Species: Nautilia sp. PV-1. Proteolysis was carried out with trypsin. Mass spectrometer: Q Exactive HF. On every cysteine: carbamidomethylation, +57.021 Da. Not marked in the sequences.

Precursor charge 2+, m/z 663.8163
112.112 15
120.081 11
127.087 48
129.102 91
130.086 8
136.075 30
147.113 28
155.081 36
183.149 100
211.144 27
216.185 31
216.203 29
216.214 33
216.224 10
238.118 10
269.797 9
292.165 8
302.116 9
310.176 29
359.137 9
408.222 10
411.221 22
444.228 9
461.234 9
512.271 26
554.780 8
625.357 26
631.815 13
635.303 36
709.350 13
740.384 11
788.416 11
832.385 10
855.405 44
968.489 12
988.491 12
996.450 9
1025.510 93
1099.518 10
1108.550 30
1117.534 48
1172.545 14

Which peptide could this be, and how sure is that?
1. GPM[+15.9949]GIDDLTTYK, 99%

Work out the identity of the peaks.
1025.510 y9 | 129.102 y1-18 | 127.087 a2 | 855.405 y7 | 635.303 y11^2+ | 155.081 b2 | 1108.550 y10-64 | 136.075 Imm-Y | 310.176 y2 | 147.113 y1 | 625.357 y5 | 512.271 y4 | 411.221 y3 | 1172.545 y10 | 631.815 precursor-64^2+ | 968.489 y8 | 740.384 y6 | 408.222 b5-64 | 238.118 b3-64 | 302.116 b3 | 359.137 b4 | 130.086 y1-17 | 292.165 y2-18

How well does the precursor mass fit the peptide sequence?
The m/z should be 663.8159 in theory, so the error is +0.5 ppm.